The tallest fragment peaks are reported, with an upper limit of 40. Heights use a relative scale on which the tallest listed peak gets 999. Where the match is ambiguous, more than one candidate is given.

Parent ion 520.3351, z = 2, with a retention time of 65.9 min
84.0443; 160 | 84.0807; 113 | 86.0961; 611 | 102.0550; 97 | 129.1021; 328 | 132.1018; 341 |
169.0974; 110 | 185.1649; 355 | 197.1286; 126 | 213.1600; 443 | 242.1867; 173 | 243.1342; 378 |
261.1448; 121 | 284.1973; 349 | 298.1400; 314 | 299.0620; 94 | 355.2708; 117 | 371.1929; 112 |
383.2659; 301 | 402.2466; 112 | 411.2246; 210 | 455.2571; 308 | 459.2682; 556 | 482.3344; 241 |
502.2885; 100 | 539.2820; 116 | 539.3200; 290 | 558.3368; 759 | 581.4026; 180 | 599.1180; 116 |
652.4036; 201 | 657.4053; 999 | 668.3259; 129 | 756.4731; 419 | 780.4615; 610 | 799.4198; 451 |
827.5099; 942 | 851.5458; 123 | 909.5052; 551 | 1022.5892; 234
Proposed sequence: VIAVLAANRL
Reliability: 99%
Modifications: none
Chemical formula: C47H86N14O12
Monoisotopic mass: 1038.6550 Da
Precursor mass error: +0.7 ppm
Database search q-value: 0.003
Protein's organism: Homo sapiens
Residues the ladder does not order: V1-I2, L5-A7, N8-R9
Assignments:
84.0443; 160 "unassigned" | 84.0807; 113 "unassigned" | 86.0961; 611 "imm L/I" | 102.0550; 97 "unassigned" | 129.1021; 328 "unassigned" | 132.1018; 341 "y1" |
169.0974; 110 "unassigned" | 185.1649; 355 "a2" | 197.1286; 126 "unassigned" | 213.1600; 443 "b2" | 242.1867; 173 "unassigned" | 243.1342; 378 "unassigned" |
261.1448; 121 "unassigned" | 284.1973; 349 "b3" | 298.1400; 314 "unassigned" | 299.0620; 94 "unassigned" | 355.2708; 117 "a4" | 371.1929; 112 "unassigned" |
383.2659; 301 "b4" | 402.2466; 112 "y3" | 411.2246; 210 "unassigned" | 455.2571; 308 "unassigned" | 459.2682; 556 "unassigned" | 482.3344; 241 "unassigned" |
502.2885; 100 "unassigned" | 539.2820; 116 "unassigned" | 539.3200; 290 "unassigned" | 558.3368; 759 "unassigned" | 581.4026; 180 "unassigned" | 599.1180; 116 "unassigned" |
652.4036; 201 "unassigned" | 657.4053; 999 "y6" | 668.3259; 129 "unassigned" | 756.4731; 419 "y7" | 780.4615; 610 "unassigned" | 799.4198; 451 "unassigned" |
827.5099; 942 "y8" | 851.5458; 123 "unassigned" | 909.5052; 551 "unassigned" | 1022.5892; 234 "unassigned"
Looks chimeric with: KLPAELQEL, charge 2, m/z 520.80; its peaks: b2 242.1867, y2 261.1448, y4 502.2885, b5 539.3200, b6 652.4036, b7 780.4615, y7 799.4198, b8 909.5052

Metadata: Species sampled: Homo sapiens. Sample conditions: run type: fraction series; strain: SK-N-MC expressing HLA-A*02:01; material: cells; health: Ewing sarcoma; treatment: untreated; extract: HLA class I peptides (bb7.2 immunoprecipitation); fraction: 3. Proteolytic digestion was not part of the sample preparation. The instrument used was Orbitrap Fusion.